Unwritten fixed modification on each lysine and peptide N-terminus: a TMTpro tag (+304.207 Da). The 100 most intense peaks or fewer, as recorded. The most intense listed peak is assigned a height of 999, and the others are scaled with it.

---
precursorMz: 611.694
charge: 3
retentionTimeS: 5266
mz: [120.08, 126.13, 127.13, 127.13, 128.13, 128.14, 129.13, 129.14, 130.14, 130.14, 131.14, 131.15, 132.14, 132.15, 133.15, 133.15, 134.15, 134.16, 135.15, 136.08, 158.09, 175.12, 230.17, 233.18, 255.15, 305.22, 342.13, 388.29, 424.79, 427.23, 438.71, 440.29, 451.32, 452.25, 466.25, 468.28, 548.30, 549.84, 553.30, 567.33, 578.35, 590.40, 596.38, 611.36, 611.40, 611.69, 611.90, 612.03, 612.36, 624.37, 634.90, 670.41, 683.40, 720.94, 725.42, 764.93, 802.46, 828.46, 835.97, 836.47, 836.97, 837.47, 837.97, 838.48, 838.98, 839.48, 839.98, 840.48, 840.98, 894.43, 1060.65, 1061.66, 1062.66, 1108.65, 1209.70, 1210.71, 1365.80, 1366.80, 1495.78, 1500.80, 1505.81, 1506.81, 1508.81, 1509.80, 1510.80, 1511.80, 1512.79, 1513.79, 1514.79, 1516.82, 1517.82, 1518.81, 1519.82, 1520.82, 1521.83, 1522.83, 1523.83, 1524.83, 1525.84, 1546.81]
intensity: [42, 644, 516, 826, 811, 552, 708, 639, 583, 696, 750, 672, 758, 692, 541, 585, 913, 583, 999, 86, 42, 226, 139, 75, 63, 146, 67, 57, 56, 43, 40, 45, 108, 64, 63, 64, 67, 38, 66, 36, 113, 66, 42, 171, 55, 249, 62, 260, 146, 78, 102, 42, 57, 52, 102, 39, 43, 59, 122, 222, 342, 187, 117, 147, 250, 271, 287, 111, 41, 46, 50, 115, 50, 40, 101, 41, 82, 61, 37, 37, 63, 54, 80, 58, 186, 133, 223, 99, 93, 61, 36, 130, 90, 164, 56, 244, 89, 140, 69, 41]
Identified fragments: reporter ion 135.15, reporter ion 134.15, reporter ion 127.13, reporter ion 128.13, reporter ion 132.14, reporter ion 131.14, reporter ion 129.13, reporter ion 130.14, reporter ion 132.15, reporter ion 131.15, reporter ion 126.13, reporter ion 129.14, reporter ion 133.15, reporter ion 130.14, reporter ion 134.16, reporter ion 128.14, reporter ion 133.15, reporter ion 127.13, prec+++ isotope 612.03, prec+++ 611.69, y1 175.12, whole tag 305.22, prec+++ 2nd isotope 612.36, b4 725.42, y7 1209.70, Y immonium 136.08, y9 1365.80, b3 624.37, y2-NH3 590.40, b1 468.28, y9 isotope 1366.80, y9++ 683.40, y4++ 424.79, a1 440.29, y1-NH3 158.09, a3 596.38, y7 isotope 1210.71, y6 1108.65
Peptide: YGVTMEQIKR [very strong]
Elemental formula: C69[13C]14H139N17[15N]4O22S | Intensity explained: 70% | Cleavages seen: 5 of 9 | Measured neutral mass: 1832.060 Da

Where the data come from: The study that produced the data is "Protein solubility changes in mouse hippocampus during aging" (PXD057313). The sample analysed here came from Mus musculus. Sample conditions: run type: fraction series; material: hippocampus; fraction: 7. Digestion protease: trypsin. The instrument in this experiment was Orbitrap Exploris 480; ions were fragmented by HCD.